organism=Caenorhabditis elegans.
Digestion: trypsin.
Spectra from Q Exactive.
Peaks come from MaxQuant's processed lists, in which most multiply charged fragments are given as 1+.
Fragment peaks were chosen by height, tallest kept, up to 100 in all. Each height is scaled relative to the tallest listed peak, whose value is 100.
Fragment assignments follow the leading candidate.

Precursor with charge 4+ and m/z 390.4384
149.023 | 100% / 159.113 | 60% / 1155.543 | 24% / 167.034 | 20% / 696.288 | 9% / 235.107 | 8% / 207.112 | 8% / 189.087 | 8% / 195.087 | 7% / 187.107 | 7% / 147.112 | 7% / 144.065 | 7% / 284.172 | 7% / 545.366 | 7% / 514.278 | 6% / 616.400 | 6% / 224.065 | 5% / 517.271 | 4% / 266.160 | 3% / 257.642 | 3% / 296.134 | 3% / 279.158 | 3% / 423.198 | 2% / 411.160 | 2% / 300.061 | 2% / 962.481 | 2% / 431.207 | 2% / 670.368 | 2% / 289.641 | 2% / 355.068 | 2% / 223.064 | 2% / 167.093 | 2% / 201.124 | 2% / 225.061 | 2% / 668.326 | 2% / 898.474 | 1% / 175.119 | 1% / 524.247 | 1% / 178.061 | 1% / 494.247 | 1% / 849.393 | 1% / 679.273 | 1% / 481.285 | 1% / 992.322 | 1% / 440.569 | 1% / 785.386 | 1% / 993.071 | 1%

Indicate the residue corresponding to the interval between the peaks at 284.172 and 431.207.
That is a gap of 147.035, so it matches methionine (M) with oxidation (residue mass 147.035).

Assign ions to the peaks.
y1 147.112, a2 159.113, b2 187.107, y4-CH4SO++ 257.642, y2-H2O 266.160, y2 284.172, y4++ 289.641, internal TGH 296.134, internal DTGH 411.160, internal GHLD 423.198, y3 431.207, y4-CH4SO 514.278, y6-CH4SO 670.368, y7 849.393, y8-CH4SO 898.474, y8 962.481

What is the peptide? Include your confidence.
1. SVDTGHLDGVFM[Oxidation]HK (99%)

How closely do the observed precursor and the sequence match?
The computed m/z is 390.4384; the error is therefore -0.1 ppm.

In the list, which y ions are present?
y1, y2, y3, y4, y7 and y8.

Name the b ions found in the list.
b2.

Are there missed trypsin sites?
The peptide contains none.